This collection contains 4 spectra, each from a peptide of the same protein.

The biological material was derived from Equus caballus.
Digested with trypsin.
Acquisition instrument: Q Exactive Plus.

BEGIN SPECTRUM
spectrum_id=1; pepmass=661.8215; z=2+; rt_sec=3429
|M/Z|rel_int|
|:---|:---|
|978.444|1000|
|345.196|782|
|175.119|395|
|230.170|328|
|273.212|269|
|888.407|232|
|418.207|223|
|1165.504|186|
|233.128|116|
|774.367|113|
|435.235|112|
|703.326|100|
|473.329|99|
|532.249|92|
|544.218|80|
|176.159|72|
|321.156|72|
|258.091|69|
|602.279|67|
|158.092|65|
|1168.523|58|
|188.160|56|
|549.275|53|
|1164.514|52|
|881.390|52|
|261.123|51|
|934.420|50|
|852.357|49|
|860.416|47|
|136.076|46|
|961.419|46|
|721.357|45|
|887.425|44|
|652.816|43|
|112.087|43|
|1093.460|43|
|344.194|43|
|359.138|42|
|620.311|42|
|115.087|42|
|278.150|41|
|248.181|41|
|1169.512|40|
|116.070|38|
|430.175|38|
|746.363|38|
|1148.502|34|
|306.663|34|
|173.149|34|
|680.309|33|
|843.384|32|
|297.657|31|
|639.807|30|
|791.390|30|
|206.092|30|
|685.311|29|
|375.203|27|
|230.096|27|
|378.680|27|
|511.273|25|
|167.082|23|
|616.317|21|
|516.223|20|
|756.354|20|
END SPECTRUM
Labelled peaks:
ion	m/z
Imm-R-NH3	112.087
Imm-Y	136.076
y1-NH3	158.092
y1	175.119
int PC(cam)-CO	230.096
tag ion	230.170
int PY-CO	233.128
int PC(cam)	258.091
int PY	261.123
y2-NH3	321.156
b1	345.196
int PC(cam)T	359.138
y3-NH3	418.207
int PC(cam)TA	430.175
y3	435.235
y4-NH3	532.249
int PC(cam)TAN	544.218
y4	549.275
b3	602.279
y5	620.311
precursor-H2O++	652.816
b4-H2O	685.311
b4	703.326
y6	721.357
a5	746.363
b5-H2O	756.354
b5	774.367
a6	860.416
y7	881.390
b6	888.407
y8-NH3	961.419
y8	978.444
Candidate: (tmt)-DPC(cam)TANPYR (prob. 99%)

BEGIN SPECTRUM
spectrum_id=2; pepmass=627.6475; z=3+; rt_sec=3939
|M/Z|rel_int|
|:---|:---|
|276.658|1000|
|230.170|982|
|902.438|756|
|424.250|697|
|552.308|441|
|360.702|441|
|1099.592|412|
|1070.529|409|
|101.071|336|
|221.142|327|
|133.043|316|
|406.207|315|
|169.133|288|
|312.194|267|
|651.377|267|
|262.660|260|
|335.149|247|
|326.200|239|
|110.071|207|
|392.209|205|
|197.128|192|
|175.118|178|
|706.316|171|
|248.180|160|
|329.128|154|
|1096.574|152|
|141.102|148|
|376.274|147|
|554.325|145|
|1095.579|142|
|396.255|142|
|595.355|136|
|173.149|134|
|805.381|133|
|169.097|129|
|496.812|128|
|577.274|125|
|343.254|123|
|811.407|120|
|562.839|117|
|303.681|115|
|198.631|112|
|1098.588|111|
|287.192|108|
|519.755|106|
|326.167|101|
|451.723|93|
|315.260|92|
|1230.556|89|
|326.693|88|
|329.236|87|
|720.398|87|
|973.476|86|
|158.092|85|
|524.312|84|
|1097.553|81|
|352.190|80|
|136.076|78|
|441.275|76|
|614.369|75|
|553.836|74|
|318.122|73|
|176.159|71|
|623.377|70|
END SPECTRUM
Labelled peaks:
ion	m/z
Imm-Q	101.071
Imm-H	110.071
Imm-C(cam)	133.043
int PA-CO	141.102
y1-NH3	158.092
int PA	169.097
int PV-CO	169.133
y1	175.118
int PV	197.128
tag ion	230.170
b3++	276.658
b1	287.192
y2-NH3	318.122
int C(cam)PA	329.128
y2	335.149
a2	396.255
b5++	406.207
b2	424.250
y7++	451.723
a3	524.312
b3	552.308
y4	577.274
a4	623.377
b4	651.377
y5	706.316
y6	805.381
b5	811.407
y7	902.438
y8	973.476
y9	1070.529
y10	1230.556
Candidate: (tmt)-GHQVC(cam)PAPVEIEC(cam)R (prob. 99%)

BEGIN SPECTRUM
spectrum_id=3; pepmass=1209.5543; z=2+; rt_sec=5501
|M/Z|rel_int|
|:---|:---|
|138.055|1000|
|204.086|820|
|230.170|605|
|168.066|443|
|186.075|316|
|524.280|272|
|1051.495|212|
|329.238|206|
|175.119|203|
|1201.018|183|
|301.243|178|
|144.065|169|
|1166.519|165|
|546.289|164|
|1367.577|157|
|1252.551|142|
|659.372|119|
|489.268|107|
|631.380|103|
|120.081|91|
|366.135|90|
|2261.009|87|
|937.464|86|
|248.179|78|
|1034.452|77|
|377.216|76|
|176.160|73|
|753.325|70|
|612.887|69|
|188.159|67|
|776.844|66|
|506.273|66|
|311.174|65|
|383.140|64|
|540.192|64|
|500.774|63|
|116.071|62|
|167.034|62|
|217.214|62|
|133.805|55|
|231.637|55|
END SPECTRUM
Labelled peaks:
ion	m/z
Imm-F	120.081
y1	175.119
tag ion	230.170
a1	301.243
b1	329.238
y3	377.216
b2	489.268
y4-H2O	506.273
y4	524.280
b3	546.289
a4	631.380
b4	659.372
y8	937.464
precursor-NH3++	1201.018
b9	1252.551
b10	1367.577
Candidate: (tmt)-VC(cam)GLC(cam)GNFDDNAINDFTTR (prob. 99%)

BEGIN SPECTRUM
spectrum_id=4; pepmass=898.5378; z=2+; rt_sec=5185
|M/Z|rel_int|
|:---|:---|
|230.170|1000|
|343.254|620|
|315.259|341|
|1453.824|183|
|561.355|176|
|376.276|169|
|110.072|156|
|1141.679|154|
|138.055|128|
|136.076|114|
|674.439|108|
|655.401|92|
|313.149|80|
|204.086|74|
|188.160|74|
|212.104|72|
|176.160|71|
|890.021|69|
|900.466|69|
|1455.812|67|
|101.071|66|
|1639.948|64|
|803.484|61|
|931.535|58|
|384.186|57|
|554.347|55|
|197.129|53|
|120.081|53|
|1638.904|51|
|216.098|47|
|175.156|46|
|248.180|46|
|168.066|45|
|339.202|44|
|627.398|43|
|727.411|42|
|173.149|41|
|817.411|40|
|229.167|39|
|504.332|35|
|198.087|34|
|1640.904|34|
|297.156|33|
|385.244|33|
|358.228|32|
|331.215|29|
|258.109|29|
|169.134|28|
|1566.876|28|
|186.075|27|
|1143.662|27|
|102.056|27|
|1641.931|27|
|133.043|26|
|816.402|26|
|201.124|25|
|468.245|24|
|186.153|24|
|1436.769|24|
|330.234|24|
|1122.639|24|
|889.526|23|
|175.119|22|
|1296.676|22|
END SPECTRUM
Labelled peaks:
ion	m/z
Imm-Q	101.071
Imm-E	102.056
int NT-H2O	198.087
int PN	212.104
int NT	216.098
tag ion	230.170
int QE	258.109
int PNT	313.149
a1	315.259
int PLQ	339.202
b1	343.254
y1	376.276
int PLQE	468.245
y2	504.332
b3	554.347
y3	561.355
a4	627.398
b4	655.401
y4	674.439
y11++	727.411
y5	803.484
precursor-H2O++	889.526
precursor-NH3++	890.021
y6	931.535
b8	1122.639
y8	1141.679
y11-NH3	1436.769
y11	1453.824
Candidate: (tmt)-LPNTPLQELGQK(tmt) (prob. 99%)

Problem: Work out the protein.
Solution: VWFD domain-containing protein (A0A3Q2HF40).